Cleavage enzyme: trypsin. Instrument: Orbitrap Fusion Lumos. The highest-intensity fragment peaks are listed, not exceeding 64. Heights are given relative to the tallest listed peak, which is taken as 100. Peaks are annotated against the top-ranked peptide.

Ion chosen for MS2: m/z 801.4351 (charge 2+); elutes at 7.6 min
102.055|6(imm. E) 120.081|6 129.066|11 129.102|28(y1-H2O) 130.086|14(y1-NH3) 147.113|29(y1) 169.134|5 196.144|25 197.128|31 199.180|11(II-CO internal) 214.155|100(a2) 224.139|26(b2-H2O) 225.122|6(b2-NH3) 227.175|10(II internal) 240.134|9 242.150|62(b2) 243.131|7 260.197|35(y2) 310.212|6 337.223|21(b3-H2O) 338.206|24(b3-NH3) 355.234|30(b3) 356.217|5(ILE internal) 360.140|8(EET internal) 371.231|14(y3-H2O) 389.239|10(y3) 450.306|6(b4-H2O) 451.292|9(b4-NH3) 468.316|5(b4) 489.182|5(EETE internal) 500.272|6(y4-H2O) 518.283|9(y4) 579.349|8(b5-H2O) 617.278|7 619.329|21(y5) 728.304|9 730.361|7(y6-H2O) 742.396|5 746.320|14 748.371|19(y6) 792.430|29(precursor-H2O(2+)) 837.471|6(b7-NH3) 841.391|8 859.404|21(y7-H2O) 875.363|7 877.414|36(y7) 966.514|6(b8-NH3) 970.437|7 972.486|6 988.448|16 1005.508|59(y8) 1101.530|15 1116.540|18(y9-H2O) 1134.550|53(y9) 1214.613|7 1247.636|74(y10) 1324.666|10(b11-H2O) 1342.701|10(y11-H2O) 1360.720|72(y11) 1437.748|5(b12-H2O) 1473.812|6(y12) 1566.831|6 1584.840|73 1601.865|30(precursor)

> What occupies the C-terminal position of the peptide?
The residue is lysine (K).

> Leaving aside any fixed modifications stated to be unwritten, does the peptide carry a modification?
Nope.

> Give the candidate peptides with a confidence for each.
{"QIILEKEETEELK": "99%"}

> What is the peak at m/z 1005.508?
Peak at m/z 1005.508, assigned y8: the last 8 residues (KEETEELK), charge 1+.

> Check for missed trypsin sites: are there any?
Missed cleavages: 1; C-terminal to K6.

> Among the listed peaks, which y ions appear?
y1, y2, y3, y4, y5, y6, y7, y8, y9, y10, y11 and y12.